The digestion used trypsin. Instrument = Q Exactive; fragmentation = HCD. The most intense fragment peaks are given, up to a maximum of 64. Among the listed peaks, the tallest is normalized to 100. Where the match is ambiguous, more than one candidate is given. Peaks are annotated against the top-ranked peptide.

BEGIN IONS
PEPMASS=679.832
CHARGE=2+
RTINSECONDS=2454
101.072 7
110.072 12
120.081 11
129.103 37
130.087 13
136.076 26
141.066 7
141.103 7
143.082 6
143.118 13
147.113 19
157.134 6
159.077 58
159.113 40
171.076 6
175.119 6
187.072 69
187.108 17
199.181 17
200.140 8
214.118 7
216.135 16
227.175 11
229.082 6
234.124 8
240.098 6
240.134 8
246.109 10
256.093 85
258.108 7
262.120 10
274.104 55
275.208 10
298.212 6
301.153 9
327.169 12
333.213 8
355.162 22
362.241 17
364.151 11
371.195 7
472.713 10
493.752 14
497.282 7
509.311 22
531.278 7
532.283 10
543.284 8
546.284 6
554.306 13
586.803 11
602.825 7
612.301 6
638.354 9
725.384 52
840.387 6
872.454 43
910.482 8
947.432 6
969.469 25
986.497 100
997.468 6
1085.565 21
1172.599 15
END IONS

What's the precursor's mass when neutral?
The calculation (m/z − 1.00728) × 2 returns 1357.649 Da.

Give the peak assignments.
Imm-F 120.081, y1-18 129.103, y1-17 130.087, y1 147.113, a2 159.077, SV-28 internal 159.113, b2 187.072, SV internal 187.108, VN internal 214.118, SK internal 216.135, NF-28 internal 234.124, a3 246.109, b3-18 256.093, NF internal 262.120, b3 274.104, y2 275.208, SVN internal 301.153, b4-18 355.162, y3 362.241, FSE internal 364.151, y8^2 493.752, y4 509.311, y9^2 543.284, y10^2 586.803, y5 638.354, y6 725.384, y7 872.454, y8-17 969.469, y8 986.497, y9 1085.565, y10 1172.599

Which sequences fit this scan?
DASVNFSEFSKK - 99%

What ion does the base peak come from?
At m/z 986.497: y8, corresponding to the last 8 residues (NFSEFSKK), charge 1+.

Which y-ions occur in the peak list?
y1, y2, y3, y4, y5, y6, y7, y8, y9 and y10.